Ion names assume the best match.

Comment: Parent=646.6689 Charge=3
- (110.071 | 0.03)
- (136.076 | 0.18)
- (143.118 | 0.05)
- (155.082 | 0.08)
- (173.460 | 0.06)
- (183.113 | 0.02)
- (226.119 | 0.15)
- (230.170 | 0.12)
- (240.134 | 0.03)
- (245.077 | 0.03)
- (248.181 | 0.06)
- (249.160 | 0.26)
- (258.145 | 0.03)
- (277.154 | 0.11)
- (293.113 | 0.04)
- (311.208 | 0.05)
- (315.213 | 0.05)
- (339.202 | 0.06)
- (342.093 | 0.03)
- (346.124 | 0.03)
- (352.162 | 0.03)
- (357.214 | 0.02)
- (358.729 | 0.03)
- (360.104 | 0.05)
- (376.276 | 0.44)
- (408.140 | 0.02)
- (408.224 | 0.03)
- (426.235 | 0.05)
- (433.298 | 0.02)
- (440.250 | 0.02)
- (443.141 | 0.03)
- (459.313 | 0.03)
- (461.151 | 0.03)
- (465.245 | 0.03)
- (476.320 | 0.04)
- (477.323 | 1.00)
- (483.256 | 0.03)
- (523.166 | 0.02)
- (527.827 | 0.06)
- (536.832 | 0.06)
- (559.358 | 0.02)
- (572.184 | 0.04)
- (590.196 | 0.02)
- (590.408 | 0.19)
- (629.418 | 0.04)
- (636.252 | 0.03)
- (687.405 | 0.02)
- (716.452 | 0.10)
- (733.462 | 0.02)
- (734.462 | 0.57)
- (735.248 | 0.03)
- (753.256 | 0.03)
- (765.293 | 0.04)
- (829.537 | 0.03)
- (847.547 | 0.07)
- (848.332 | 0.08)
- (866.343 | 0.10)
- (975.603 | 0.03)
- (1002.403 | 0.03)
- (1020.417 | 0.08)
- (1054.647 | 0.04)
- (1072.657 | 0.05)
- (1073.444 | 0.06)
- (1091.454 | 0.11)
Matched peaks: 376.276: y1 | 477.323: y2 | 590.408: y3 | 734.462: y5 | 847.547: y6 | 975.603: y8 | 1072.657: y9 | 536.832: y9^2 | 277.154: b2 | 636.252: b5 | 765.293: b6 | 866.343: b7 | 1020.417: b9 | 1091.454: b10 | 459.313: y2-H2O | 629.418: y4-H2O | 315.213: y4-H2O^2 | 716.452: y5-H2O | 358.729: y5-H2O^2 | 829.537: y6-H2O | 1054.647: y9-H2O | 527.827: y9-H2O^2 | 848.332: b7-H2O | 1002.403: b9-H2O | 1073.444: b10-H2O | 249.160: a2 | 155.082: internal PG | 226.119: internal PGA | 240.134: internal LSG-H2O | 245.077: internal ED | 258.145: internal LSG | 293.113: internal YE | 339.202: internal PGAL | 342.093: internal EDD-H2O | 346.124: internal DET | 360.104: internal EDD | 408.140: internal YED | 426.235: internal PGALS | 461.151: internal DDET | 483.256: internal PGALSG | 523.166: internal YEDD | 136.076: immonium Y | 230.170: tag ion
Putative IDs:
  LYEDDETPGALSGLTK[+229.1629] | firm, 99%
Mass error: +0.8 ppm
Bonds covered: 11 of 15
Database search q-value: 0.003
From protein: A-kinase anchor protein 3 (AKAP3, O75969)
Species: Homo sapiens
Residues whose order the peaks leave open: L1-Y2, E3-D5, S12-G13

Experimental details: The sample was sourced from Homo sapiens. Conditions of this sample: material: sperm from semen; clinical group: normal. Enzyme: trypsin. Fragmentation was carried out by HCD, with Orbitrap Fusion as the instrument.